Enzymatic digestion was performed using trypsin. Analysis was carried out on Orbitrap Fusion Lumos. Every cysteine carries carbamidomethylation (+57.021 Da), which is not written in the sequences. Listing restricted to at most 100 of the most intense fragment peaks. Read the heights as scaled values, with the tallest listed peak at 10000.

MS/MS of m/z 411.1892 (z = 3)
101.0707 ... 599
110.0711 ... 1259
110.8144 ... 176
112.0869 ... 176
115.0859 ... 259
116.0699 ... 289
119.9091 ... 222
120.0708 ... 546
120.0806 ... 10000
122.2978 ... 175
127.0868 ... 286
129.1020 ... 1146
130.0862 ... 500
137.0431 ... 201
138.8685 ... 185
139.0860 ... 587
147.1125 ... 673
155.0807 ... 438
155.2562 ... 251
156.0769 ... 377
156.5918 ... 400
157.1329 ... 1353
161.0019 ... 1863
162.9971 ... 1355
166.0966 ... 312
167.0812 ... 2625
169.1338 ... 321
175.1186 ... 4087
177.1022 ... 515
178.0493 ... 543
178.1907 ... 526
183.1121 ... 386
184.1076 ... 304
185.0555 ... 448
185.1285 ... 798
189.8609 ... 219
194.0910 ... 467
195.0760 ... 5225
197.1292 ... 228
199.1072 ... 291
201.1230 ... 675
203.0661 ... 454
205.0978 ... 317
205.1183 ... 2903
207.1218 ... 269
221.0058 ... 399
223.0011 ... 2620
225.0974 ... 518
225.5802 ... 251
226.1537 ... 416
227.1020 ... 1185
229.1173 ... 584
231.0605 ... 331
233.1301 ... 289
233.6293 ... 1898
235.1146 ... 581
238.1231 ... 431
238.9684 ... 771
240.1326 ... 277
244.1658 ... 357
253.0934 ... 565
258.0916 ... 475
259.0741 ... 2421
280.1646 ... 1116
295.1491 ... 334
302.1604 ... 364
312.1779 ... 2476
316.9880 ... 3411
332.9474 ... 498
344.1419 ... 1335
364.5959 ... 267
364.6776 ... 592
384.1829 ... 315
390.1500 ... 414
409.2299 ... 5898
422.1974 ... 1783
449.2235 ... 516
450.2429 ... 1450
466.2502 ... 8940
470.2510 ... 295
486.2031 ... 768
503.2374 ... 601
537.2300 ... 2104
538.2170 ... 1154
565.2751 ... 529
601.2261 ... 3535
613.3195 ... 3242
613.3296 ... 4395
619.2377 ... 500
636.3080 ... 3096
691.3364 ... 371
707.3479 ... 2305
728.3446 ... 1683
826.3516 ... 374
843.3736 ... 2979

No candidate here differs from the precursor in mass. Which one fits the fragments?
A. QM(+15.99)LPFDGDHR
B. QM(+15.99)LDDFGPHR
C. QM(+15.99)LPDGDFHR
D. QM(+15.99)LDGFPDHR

QM(+15.99)LDDFGPHR, candidate B. Matching b and y ions: 5 for A, 12 for B, 5 for C and 7 for D.

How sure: 99%
Fragment annotation: y(1) (175.1186), y(2) (312.1779), y(2)++ (156.5918), y(3) (409.2299), y(3)++ (205.1183), y(4) (466.2502), y(4)++ (233.6293), y(5) (613.3195), y(6) (728.3446), y(6)++ (364.6776), y(7) (843.3736), b(5) (619.2377), y(2)-NH3 (295.1491), y(4)-NH3 (449.2235), y(7)-NH3 (826.3516), b(2)-H2O (258.0916), b(2)-NH3 (259.0741), b(4)-H2O (486.2031), b(5)-H2O (601.2261), a(1) (101.0707), internal GP-CO (127.0868), internal GP (155.0807), internal FG-CO (177.1022), internal LD-CO (201.1230), internal DD-CO (203.0661), internal FG (205.0978), internal LD (229.1173), internal DD (231.0605), internal LDD (344.1419), imm H (110.0711), imm R-NH3 (112.0869), imm F (120.0806)